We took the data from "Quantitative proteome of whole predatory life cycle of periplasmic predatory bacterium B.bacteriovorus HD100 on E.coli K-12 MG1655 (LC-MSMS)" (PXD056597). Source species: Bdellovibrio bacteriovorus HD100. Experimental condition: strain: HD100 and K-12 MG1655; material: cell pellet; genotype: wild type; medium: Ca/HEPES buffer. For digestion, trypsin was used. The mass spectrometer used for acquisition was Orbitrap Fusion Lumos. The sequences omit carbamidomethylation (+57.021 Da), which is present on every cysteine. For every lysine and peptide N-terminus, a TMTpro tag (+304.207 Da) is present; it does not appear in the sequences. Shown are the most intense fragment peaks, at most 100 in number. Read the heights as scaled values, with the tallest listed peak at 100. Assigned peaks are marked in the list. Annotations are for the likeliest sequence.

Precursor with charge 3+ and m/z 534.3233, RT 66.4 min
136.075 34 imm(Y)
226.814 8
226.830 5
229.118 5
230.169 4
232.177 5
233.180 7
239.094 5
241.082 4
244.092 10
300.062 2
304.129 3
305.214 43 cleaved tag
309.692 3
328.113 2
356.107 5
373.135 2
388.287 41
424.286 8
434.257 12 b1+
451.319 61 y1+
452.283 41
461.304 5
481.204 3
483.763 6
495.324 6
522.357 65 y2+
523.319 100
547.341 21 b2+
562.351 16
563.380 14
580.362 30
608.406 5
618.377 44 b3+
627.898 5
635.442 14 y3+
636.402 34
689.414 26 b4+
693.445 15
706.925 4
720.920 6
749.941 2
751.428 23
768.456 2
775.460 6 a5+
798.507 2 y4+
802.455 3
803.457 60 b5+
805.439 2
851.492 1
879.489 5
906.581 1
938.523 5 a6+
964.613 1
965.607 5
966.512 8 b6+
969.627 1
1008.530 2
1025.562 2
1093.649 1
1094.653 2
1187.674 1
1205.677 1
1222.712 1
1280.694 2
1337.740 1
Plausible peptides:
#1 ELAANYLAK (near certain)
Mods: only the fixed ones
Backbone bonds with an ion: 8 of 8
Source protein: Adventurous gliding motility protein U (agmU, Q6MMZ1)
Species: Bdellovibrio bacteriovorus
Residues the ladder does not order: none
Probably mixed in: FAIDQEKLEK (4+), giving b2+ = 523.319 | y2+ = 580.362 | b3+ = 636.402 | y3+ = 693.445 | b4+ = 751.428 | b5+ = 879.489 | b6+ = 1008.530